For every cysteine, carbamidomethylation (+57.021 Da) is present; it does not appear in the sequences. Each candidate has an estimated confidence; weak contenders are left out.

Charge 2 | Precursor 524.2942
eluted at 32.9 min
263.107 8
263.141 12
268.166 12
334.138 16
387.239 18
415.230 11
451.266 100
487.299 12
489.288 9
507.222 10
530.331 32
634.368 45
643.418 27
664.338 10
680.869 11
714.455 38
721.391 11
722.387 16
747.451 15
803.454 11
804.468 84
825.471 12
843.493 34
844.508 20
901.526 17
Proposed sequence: GFEALELLR (confidence 99%)
Theoretical neutral mass: 1046.5760 Da
Precursor error: -2.1 ppm
Explained intensity: 27%
Bond coverage: 4 of 8
Specificity: one end was not made by the enzyme
Order not fixed by the main ion series: G1-F2, E6-R9
Ions assigned:
334.138	b3+
530.331	y4+
643.418	y5+
714.455	y6+
825.471	y7-H2O+
843.493	y7+

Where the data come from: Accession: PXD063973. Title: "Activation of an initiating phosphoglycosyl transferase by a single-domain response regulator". organism=Myxococcus xanthus DK 1622. Sample details: strain: DK1622 background; material: cells. Peptides were produced with trypsin as the protease. MS/MS on Orbitrap Exploris 480, fragmentation by HCD.